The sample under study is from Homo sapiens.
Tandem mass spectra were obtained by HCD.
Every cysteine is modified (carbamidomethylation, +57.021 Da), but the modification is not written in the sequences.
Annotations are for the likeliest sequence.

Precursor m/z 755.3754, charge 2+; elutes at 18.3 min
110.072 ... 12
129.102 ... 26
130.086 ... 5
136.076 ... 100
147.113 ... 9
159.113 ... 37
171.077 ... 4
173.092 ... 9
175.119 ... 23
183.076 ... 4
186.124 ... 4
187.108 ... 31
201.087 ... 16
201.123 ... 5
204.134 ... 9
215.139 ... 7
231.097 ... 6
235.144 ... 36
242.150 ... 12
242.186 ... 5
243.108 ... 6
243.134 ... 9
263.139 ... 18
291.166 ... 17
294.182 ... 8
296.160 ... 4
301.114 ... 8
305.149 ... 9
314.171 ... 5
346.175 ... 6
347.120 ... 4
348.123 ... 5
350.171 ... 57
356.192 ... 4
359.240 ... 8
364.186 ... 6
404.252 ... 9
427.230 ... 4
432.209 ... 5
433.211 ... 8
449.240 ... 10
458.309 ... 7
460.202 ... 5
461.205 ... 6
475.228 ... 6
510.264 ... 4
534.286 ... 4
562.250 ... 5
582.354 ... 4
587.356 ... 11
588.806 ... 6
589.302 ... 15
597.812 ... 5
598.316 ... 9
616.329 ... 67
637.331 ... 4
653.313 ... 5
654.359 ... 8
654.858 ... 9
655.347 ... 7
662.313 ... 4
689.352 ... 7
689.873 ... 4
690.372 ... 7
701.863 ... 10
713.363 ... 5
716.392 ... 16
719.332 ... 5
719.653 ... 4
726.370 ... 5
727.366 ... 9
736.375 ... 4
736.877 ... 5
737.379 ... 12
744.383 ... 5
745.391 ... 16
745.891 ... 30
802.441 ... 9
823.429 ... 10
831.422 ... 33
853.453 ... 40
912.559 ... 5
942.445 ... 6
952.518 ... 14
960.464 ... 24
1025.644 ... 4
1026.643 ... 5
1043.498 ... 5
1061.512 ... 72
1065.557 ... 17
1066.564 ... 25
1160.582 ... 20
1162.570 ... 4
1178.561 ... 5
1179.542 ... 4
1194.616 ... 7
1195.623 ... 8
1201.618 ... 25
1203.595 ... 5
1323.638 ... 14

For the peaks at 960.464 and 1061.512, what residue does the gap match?
The interval measures 101.048 and matches threonine (T), residue mass 101.048.

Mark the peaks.
y1	147.113
y2	204.134
y3	291.166
y4	404.252
y6	616.329
y7	744.383
y8	831.422
y9	960.464
y10	1061.512
y11	1160.582
y12	1323.638
b2	187.108
b3	350.171
b4	449.240
y1-H2O	129.102
y1-NH3	130.086
y2-H2O	186.124
y6-H2O	598.316
y7-NH3	727.366
y7-NH3++	364.186
y9-H2O	942.445
y10-H2O	1043.498
y12-H2O++	653.313
a2	159.113
int VT	201.123
int TE	231.097
int VY-CO	235.144
int VY	263.139
imm(Y)	136.076

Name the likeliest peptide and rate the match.
SVYVTESQPDLSGK (prob. 99%)
Likely interfering peptide: EALQNVHEEVALR (2+), giving y1 175.119, b2 201.087, b3 314.171, y3 359.240, y4 458.309, y6 716.392, y7 853.453, y8 952.518, y9 1066.564, y10 1194.616